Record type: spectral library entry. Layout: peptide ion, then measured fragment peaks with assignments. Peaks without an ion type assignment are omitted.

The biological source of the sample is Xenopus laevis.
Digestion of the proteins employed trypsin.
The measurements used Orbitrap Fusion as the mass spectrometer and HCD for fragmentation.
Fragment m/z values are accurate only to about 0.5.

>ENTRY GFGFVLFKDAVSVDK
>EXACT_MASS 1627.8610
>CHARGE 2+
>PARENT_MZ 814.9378
mz	I(rel)	assignment
129.04	1.00	y1-H2O+
147.17	0.33	y1+
187.07	0.23	b2-H2O+
205.15	0.20	b2+
262.11	0.59	y2+ or b3+
381.22	0.21	a4+
409.15	0.19	b4+
448.28	0.18	y4+
480.28	0.25	a5+
561.31	0.15	y10++
601.32	0.38	y6-NH3+
733.31	0.26	y7+
1008.53	0.25	y9+
1009.48	0.20	y9+ 13C
1082.49	0.18	b10+
1104.57	0.21	y10-NH3+
1121.57	0.43	y10+
1220.62	0.17	y11+
$$$$
Certainty: secure